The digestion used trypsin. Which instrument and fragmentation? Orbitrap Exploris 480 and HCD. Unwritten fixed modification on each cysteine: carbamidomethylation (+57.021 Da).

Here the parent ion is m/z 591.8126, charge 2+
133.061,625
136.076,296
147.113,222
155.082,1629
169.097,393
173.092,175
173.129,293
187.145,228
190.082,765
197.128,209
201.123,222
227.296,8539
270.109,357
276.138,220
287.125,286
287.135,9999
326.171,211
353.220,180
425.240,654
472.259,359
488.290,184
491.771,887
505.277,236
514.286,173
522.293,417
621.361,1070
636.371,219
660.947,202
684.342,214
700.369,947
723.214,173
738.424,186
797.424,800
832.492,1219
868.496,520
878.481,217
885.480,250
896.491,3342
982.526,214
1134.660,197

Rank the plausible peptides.
M(ox)KPVPDLVPGN - 98%

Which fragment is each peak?
133.061 → y1 +N
190.082 → y2 +G
287.135 → y3 +P
276.138 → b2 +M(ox)K
472.259 → b4 +PV
684.342 → b6 +PD
797.424 → b7 +L
896.491 → b8 +V
270.109 → y3-17
832.492 → b8-64
878.481 → b8-18
868.496 → a8
155.082 → internal PG
197.128 → internal PV
326.171 → internal PDL
425.240 → internal VPDL
522.293 → internal PVPDL
621.361 → internal PVPDLV